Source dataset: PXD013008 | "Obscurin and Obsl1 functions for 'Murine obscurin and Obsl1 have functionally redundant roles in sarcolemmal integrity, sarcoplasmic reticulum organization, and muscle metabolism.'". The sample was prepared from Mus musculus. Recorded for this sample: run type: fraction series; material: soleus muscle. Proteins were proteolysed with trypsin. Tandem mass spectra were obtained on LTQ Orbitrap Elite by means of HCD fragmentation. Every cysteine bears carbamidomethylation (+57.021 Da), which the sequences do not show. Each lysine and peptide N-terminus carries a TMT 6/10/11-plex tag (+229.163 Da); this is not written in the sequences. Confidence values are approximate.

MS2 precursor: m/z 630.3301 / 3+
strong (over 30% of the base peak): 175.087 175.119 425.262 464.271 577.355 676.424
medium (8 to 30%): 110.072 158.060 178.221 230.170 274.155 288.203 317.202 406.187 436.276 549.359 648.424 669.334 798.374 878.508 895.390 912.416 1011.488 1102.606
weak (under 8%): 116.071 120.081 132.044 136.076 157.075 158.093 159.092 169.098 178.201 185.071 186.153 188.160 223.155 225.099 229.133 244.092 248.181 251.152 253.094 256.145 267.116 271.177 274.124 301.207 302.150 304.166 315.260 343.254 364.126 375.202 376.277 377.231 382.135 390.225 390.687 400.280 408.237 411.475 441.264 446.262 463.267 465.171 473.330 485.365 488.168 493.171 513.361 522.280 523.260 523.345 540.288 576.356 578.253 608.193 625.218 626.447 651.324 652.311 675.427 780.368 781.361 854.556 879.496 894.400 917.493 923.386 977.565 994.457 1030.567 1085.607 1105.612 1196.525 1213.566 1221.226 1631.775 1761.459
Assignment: SFLVW[Oxidation]VNEEDHLR, probability 0.90
Molecular formula: C83[13C]4H130N21[15N]O25
Calculated mass: 1887.9682 Da
Error: +0.1 ppm
Matched intensity: 65%
Backbone bonds with an ion: 12 of 12
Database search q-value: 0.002
Protein's organism: Mus musculus
Precursor neutral mass: 1887.968 Da
Order taken from the database: none
Explained peaks: 175.119: y1, 288.203: y2, 425.262: y3, 540.288: y4, 669.334: y5, 798.374: y6, 912.416: y7, 1011.488: y8, 1213.566: y9, 317.202: b1, 464.271: b2, 577.355: b3, 676.424: b4, 878.508: b5, 977.565: b6, 158.093: y1-NH3, 271.177: y2-NH3, 408.237: y3-NH3, 522.280: y4-H2O, 523.260: y4-NH3, 651.324: y5-H2O, 652.311: y5-NH3, 780.368: y6-H2O, 390.687: y6-H2O^2+, 894.400: y7-H2O, 895.390: y7-NH3, 994.457: y8-NH3, 1196.525: y9-NH3, 446.262: b2-H2O, 436.276: a2, 549.359: a3, 648.424: a4, 223.155: internal HL-CO, 225.099: internal DH-CO, 244.092: internal NE, 251.152: internal HL, 253.094: internal DH, 274.155: internal VW[Oxidation]-CO, 302.150: internal VW[Oxidation], 364.126: internal EDH-H2O, 382.135: internal EDH, 110.072: Imm-H, 120.081: Imm-F, 159.092: Imm-W, 230.170: intact tag